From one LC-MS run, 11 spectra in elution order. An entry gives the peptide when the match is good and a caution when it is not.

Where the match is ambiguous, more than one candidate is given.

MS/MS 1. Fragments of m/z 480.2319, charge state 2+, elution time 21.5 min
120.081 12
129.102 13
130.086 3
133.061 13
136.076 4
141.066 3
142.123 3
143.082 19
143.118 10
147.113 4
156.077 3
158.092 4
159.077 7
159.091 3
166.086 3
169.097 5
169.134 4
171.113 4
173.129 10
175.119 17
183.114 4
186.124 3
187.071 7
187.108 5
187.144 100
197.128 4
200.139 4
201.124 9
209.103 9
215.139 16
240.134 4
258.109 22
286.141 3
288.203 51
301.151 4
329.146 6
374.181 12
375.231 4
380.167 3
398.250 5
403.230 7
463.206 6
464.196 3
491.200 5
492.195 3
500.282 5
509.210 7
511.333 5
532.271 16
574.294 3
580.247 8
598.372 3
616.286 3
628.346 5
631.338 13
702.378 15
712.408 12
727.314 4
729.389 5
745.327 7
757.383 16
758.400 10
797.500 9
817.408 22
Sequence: TLENQHAF
Match confidence: weak, 55%
Other candidates: none
Precursor neutral mass: 958.449 Da
Peak assignments:
120.081 imm F
166.086 y1+
187.144 a2+
197.128 b2-H2O+
215.139 b2+
374.181 y3+
380.167 int(NQH)
509.210 int(ENQH)
616.286 y5+
727.314 y6-H2O+
745.327 y6+

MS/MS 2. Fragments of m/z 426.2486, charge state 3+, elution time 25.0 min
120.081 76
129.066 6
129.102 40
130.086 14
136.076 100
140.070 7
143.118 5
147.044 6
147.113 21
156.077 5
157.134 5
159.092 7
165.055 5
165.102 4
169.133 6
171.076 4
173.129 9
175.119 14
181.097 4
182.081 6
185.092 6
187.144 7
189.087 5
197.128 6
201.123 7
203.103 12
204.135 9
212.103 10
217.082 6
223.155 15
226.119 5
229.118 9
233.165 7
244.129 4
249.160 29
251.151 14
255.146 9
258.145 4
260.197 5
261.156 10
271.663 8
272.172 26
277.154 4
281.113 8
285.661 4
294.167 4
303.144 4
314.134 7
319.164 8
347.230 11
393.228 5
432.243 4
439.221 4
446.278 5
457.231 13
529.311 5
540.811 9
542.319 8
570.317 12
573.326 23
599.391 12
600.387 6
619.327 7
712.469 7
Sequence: VPPNINIKEPR
Match confidence: very weak, 30%
Other candidates: none
Precursor neutral mass: 1275.724 Da
Peak assignments:
169.133 a2+
175.119 y1+
197.128 b2+
255.146 y2-NH3+
272.172 y2+
393.228 y10+++
529.311 y4+
540.811 y9++

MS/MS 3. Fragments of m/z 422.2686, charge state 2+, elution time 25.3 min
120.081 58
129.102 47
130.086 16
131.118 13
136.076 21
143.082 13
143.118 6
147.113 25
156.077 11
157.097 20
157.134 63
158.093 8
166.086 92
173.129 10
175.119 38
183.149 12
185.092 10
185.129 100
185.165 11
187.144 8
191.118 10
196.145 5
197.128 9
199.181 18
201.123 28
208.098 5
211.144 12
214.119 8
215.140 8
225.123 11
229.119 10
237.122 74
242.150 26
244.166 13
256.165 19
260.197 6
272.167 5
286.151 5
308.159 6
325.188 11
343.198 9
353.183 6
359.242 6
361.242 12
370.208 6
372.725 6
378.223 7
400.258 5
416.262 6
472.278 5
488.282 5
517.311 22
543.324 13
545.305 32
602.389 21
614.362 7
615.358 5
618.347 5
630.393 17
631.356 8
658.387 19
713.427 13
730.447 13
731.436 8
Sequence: IQLQTLK
Match confidence: moderate, 80%
Other candidates: none
Precursor neutral mass: 842.523 Da
Peak assignments:
129.102 y1-H2O+
130.086 y1-NH3+
147.113 y1+
225.123 b2-NH3+
242.150 b2+
260.197 y2+
361.242 y3+
472.278 y4-NH3+
602.389 y5+
713.427 y6-NH3+
730.447 y6+

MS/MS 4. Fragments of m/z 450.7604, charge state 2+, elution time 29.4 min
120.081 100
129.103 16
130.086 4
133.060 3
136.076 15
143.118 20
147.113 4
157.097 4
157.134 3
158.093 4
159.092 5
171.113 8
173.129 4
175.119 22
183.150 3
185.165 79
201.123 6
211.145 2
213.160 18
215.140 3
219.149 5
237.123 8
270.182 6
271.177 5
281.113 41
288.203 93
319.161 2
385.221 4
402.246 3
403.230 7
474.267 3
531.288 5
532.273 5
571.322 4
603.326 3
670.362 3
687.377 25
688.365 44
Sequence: VIGVEN[Deamidated]LR
Match confidence: very strong, 99%
Other candidates: none
Error: -1.5 ppm
Precursor neutral mass: 899.506 Da
Order not shown by the fragments: V1-I2
Peak assignments:
129.103 int(GV-CO)
143.118 int(IG-CO)
157.097 int(GV)
158.093 y1-NH3+
171.113 int(IG)
175.119 y1+
185.165 a2+
213.160 b2+
270.182 b3+
271.177 y2-NH3+
288.203 y2+
385.221 y3-H2O+
403.230 y3+
532.273 y4+
688.365 y6+

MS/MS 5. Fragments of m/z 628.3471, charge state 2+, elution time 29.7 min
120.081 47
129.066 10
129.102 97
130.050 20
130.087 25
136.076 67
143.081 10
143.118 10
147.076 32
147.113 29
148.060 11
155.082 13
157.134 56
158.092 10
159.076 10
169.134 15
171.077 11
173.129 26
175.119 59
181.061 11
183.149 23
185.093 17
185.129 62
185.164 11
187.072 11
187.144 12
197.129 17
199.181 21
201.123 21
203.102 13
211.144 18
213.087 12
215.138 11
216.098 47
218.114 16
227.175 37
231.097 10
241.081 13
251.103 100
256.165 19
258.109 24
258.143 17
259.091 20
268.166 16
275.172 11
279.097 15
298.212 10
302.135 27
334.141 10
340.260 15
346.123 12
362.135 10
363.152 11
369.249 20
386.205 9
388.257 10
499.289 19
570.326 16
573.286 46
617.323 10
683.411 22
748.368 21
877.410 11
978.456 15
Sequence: IAAGEKIPLSQE
Match confidence: very strong, 99%
Other candidates: none
Error: -1.8 ppm
Precursor neutral mass: 1254.680 Da
Order not shown by the fragments: I1-A2, G4-K6, P8-L9, S10-Q11
Peak assignments:
130.050 y1-H2O+
148.060 y1+
157.134 a2+
185.129 b2+
256.165 b3+
258.109 y2-H2O+
259.091 y2-NH3+
346.123 y3-NH3+
363.152 y3+
386.205 int(AGEK)
570.326 b6+
573.286 y5+
683.411 b7+

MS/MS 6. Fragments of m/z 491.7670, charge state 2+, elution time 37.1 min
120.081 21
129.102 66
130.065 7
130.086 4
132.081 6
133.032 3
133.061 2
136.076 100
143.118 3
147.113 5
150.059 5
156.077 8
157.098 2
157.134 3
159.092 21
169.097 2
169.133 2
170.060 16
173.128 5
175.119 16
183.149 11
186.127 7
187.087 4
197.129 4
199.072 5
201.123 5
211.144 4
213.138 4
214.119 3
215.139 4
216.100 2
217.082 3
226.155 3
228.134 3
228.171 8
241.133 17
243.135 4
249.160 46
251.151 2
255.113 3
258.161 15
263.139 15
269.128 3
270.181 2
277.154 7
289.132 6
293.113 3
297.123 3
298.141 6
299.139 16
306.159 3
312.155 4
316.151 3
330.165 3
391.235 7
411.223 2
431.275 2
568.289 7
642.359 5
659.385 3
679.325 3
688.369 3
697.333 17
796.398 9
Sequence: unassigned
Precursor neutral mass: 981.519 Da

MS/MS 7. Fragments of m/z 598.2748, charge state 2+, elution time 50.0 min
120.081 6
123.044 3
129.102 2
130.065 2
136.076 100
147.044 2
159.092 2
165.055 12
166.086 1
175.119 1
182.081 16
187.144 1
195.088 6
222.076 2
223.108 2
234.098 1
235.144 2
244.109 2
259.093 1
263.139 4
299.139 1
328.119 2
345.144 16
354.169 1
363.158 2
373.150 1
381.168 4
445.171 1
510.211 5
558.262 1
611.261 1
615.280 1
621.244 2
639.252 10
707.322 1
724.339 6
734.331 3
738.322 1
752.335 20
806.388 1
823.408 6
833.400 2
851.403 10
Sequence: HGWEELVYY
Match confidence: very strong, 99%
Other candidates: none
Error: +0.4 ppm
Precursor neutral mass: 1194.535 Da
Order not shown by the fragments: H1-G2
Peak assignments:
136.076 imm Y
159.092 imm W
182.081 y1+
195.088 b2+
235.144 int(VY-CO)
244.109 int(GW)
259.093 int(EE)
263.139 int(VY)
345.144 y2+
363.158 b3-H2O+
373.150 int(GWE)
381.168 b3+
445.171 int(WEE)
510.211 b4+
611.261 a5+
621.244 b5-H2O+
639.252 b5+
724.339 a6+
734.331 b6-H2O+
752.335 b6+
823.408 a7+
833.400 b7-H2O+
851.403 b7+

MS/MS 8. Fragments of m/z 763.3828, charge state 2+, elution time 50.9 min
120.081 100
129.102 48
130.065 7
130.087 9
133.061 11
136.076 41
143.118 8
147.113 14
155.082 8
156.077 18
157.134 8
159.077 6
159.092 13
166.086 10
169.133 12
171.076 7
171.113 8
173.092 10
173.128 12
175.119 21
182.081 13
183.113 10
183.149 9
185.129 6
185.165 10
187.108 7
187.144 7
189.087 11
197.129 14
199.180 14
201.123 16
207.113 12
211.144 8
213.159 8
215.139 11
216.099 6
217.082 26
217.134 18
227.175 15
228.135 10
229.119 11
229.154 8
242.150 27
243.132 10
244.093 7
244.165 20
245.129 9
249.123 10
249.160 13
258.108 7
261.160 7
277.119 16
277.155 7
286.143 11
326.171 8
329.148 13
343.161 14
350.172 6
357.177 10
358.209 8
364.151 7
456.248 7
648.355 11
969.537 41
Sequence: unidentified
Precursor neutral mass: 1524.751 Da

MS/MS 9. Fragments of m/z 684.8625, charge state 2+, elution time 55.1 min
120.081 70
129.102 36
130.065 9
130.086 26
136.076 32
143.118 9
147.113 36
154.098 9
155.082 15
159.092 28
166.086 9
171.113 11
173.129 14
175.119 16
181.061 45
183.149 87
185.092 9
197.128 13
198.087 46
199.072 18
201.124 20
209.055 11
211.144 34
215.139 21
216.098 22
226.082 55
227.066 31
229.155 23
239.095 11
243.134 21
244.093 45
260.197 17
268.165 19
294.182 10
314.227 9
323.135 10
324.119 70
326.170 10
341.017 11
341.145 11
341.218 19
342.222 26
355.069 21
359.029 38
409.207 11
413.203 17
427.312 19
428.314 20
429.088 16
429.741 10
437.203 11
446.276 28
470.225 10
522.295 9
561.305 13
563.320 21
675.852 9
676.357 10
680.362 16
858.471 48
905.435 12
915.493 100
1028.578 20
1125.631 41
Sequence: QDPLGPSLDWLK
Match confidence: very strong, 99%
Other candidates: none
Error: +1.4 ppm
Precursor neutral mass: 1367.710 Da
Order not shown by the fragments: Q1-D2, P6-L8
Peak assignments:
129.102 y1-H2O+
130.086 y1-NH3+
143.118 int(LG-CO)
147.113 y1+
155.082 int(GP)
159.092 imm W
171.113 int(LG)
173.129 int(SL-CO)
183.149 int(PL-CO)
185.092 int(PS)
201.124 int(SL)
211.144 int(PL)
216.098 a2+
226.082 b2-H2O+
227.066 b2-NH3+
244.093 b2+
260.197 y2+
268.165 int(PLG)
323.135 b3-H2O+
324.119 b3-NH3+
326.170 int(DPL)
341.145 b3+
413.203 int(PSLD)
429.741 y7++
437.203 b4-NH3+
446.276 y3+
561.305 y4+
563.320 y10++
675.852 precursor-H2O++
676.357 precursor-H2O++ isotope
858.471 y7+
905.435 b9-H2O+
915.493 y8+
1028.578 y9+
1125.631 y10+

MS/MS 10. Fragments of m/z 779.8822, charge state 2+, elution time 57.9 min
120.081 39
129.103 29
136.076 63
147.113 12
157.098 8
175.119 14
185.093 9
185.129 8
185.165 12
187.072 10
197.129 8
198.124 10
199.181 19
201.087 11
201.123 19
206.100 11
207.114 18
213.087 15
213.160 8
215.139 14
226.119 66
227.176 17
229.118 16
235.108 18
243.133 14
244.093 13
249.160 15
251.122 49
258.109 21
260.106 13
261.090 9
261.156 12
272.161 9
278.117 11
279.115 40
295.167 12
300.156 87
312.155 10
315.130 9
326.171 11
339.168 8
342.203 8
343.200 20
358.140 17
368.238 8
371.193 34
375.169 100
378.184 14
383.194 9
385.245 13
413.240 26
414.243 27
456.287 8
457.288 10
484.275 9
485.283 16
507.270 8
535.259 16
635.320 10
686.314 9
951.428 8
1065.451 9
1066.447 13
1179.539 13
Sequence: GGAEVQIFAPDVPQM
Match confidence: moderate, 65%
Other candidates: none
Precursor neutral mass: 1557.750 Da
Peak assignments:
120.081 imm F
260.106 y2-H2O+
261.090 y2-NH3+
278.117 y2+
315.130 b4+
358.140 y3-NH3+
375.169 y3+
686.314 y6+

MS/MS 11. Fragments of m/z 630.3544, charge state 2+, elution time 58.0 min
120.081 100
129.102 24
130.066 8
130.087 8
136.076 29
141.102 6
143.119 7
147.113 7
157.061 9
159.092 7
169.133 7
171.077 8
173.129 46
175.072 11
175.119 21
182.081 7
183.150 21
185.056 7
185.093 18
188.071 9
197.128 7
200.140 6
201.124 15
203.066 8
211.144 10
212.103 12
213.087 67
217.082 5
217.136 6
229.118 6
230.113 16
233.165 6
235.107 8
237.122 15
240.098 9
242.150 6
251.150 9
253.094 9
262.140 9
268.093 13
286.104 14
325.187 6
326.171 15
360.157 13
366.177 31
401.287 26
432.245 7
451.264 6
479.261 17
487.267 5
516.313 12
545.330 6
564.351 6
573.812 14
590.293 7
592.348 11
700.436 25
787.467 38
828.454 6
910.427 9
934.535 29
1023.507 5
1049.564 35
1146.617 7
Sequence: LPDFSAIDLIR
Match confidence: very strong, 99%
Other candidates: none
Error: +1.7 ppm
Precursor neutral mass: 1258.694 Da
Order not shown by the fragments: A6-I7
Peak assignments:
120.081 imm F
175.119 y1+
183.150 a2+
211.144 b2+
326.171 b3+
360.157 int(PDF)
401.287 y3+
516.313 y4+
573.812 y10++
700.436 y6+
787.467 y7+
934.535 y8+
1049.564 y9+
1146.617 y10+

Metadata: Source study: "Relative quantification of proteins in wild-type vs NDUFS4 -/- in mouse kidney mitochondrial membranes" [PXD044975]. The sample was prepared from Mus musculus. Proteolytic enzyme: trypsin. For these measurements the instrument was Q Exactive HF and fragmentation was done by HCD.